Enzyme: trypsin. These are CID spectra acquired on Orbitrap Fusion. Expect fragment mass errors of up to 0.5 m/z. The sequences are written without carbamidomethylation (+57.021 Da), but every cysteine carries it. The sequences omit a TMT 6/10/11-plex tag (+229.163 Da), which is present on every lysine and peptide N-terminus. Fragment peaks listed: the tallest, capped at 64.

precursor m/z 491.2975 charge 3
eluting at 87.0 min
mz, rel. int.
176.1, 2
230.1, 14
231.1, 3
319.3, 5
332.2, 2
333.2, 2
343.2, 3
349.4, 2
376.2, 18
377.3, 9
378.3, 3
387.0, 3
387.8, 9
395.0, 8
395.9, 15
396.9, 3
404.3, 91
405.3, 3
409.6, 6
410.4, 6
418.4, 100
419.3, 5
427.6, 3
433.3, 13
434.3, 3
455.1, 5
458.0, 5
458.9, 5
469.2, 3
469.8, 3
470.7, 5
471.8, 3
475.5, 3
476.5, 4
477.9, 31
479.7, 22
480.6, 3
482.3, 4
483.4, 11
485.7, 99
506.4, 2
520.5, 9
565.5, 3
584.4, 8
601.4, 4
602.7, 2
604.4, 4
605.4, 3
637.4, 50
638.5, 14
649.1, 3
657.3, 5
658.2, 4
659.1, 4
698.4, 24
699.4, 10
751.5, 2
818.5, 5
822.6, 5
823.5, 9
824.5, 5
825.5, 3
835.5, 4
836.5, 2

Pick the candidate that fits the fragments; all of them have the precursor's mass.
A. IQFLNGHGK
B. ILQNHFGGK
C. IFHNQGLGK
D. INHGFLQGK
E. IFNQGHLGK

Answer: B (ILQNHFGGK).

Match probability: 99%
Assignments: 319.3 y4++ | 343.2 b1 | 376.2 y1 | 387.8 y5++ | 418.4 b5++ | 433.3 y2 | 434.3 y2 13C | 520.5 b7++ | 565.5 y8++ | 584.4 b3 | 637.4 y4 | 638.5 y4 13C | 698.4 b4 | 699.4 b4 13C | 835.5 b5 | 836.5 b5 13C